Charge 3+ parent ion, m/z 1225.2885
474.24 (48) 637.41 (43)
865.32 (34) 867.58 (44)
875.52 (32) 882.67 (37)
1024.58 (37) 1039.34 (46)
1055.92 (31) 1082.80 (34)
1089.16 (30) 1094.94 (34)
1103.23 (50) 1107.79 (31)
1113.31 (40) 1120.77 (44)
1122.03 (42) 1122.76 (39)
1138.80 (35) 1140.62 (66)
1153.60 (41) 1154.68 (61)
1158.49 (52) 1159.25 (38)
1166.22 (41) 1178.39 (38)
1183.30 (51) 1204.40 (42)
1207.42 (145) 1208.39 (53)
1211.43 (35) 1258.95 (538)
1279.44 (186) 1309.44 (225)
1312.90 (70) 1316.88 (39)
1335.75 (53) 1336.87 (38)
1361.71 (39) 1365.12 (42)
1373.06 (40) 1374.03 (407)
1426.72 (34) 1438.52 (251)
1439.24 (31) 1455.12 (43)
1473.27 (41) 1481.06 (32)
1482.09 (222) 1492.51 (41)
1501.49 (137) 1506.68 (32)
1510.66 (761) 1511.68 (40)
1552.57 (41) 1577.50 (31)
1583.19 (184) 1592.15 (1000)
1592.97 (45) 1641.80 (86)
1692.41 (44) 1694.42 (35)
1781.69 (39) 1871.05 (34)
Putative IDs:
1) GAYTVYGSEETPEFLLLASGSEVSLAVEAAKDLEK, 90%
Calculated mass: 3672.8298 Da
Precursor mass error: +3.8 ppm
Explained intensity: 64%
From protein: Transketolase (tkt, P66962)
Residues: 539-573
Taxon: Staphylococcus aureus
Residues the ladder does not order: G1-T4, P12-L17, A18-K35
Annotated peaks:
474.24 (48) [b_5-H2O] 637.41 (43) [?]
865.32 (34) [?] 867.58 (44) [?]
875.52 (32) [?] 882.67 (37) [?]
1024.58 (37) [?] 1039.34 (46) [b_10-H2O]
1055.92 (31) [?] 1082.80 (34) [?]
1089.16 (30) [?] 1094.94 (34) [?]
1103.23 (50) [?] 1107.79 (31) [?]
1113.31 (40) [?] 1120.77 (44) [?]
1122.03 (42) [?] 1122.76 (39) [?]
1138.80 (35) [?] 1140.62 (66) [?]
1153.60 (41) [?] 1154.68 (61) [?]
1158.49 (52) [b_11] 1159.25 (38) [?]
1166.22 (41) [?] 1178.39 (38) [?]
1183.30 (51) [?] 1204.40 (42) [?]
1207.42 (145) [?] 1208.39 (53) [?]
1211.43 (35) [?] 1258.95 (538) [y_24^2]
1279.44 (186) [?] 1309.44 (225) [y_25^2]
1312.90 (70) [?] 1316.88 (39) [?]
1335.75 (53) [?] 1336.87 (38) [?]
1361.71 (39) [?] 1365.12 (42) [?]
1373.06 (40) [?] 1374.03 (407) [y_26^2]
1426.72 (34) [?] 1438.52 (251) [y_27^2]
1439.24 (31) [?] 1455.12 (43) [?]
1473.27 (41) [?] 1481.06 (32) [?]
1482.09 (222) [y_28^2] 1492.51 (41) [?]
1501.49 (137) [y_29-H2O^2 or y_14] 1506.68 (32) [?]
1510.66 (761) [y_29^2] 1511.68 (40) [?]
1552.57 (41) [?] 1577.50 (31) [?]
1583.19 (184) [y_30-H2O^2 or y_30-NH3^2] 1592.15 (1000) [y_30^2]
1592.97 (45) [?] 1641.80 (86) [y_31^2]
1692.41 (44) [?] 1694.42 (35) [?]
1781.69 (39) [?] 1871.05 (34) [b_17]

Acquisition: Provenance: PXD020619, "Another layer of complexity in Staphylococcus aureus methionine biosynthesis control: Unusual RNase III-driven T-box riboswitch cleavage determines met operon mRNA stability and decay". Sample: Staphylococcus aureus subsp. aureus str. Newman. Sample conditions: strain: Newman; material: cells; medium: chemically defined medium without methionine; treatment: methionine addition after methionine deprivation; dose: 10 mM methionine; time: 240 min after methionine addition; method: Orbitrap Elite, label-free. The proteins underwent trypsin digestion. Precursors were fragmented using CID. Fragment tolerance: 0.5 m/z.